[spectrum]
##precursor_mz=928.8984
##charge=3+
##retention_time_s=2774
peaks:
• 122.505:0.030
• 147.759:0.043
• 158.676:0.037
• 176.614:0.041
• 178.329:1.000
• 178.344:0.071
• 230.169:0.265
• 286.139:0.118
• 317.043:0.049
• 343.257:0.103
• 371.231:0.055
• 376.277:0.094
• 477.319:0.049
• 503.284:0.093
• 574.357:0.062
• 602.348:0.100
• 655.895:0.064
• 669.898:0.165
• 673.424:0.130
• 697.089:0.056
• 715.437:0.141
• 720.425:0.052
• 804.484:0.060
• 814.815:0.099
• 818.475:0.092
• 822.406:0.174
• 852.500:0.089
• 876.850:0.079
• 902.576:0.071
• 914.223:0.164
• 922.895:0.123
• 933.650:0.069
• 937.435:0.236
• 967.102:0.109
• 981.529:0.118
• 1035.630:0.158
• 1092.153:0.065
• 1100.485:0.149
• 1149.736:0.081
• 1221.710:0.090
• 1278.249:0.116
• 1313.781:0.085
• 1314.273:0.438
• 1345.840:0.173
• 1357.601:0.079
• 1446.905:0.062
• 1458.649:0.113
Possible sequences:
1. [+229.1629]-LC[+57.0215]VLHEK[+229.1629]TPVSEK[+229.1629]VTK[+229.1629] (0.99)
Elemental formula: C114[13C]16H222N26[15N]4O33S
Calculated monoisotopic mass: 2783.6754 Da
Precursor mass error: -0.7 ppm
Share of listed intensity explained: 45%
Bond coverage: 12 of 15
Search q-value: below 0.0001
Measured neutral mass: 2783.673 Da
Annotation: 230.169 [tag ion], 1345.840 [y8], 669.898 [b7++], 1035.630 [y12++], 715.437 [b4], 673.424 [y8++], 922.895 [precursor-H2O+++], 981.529 [b6], 967.102 [y11++], 343.257 [b1], 602.348 [b3], 814.815 [y15+++], 376.277 [y1], 503.284 [b2], 818.475 [b10++], 1221.710 [y15++], 852.500 [b5], 1149.736 [y6], 902.576 [y10++], 933.650 [y4], 1092.153 [y13++], 1446.905 [y9], 574.357 [a3], 720.425 [b8++], 477.319 [y2]

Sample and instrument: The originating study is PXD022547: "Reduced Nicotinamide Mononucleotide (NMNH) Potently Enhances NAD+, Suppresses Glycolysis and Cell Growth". Origin (species): Homo sapiens. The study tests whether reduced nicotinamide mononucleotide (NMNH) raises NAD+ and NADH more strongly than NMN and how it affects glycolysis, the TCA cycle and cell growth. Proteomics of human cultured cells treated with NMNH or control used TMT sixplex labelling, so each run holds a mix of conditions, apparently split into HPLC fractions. Experimental condition: material: cultured cells. Proteolytic enzyme: trypsin. The mass spectrometer used was Orbitrap Fusion Lumos, with HCD as the fragmentation method.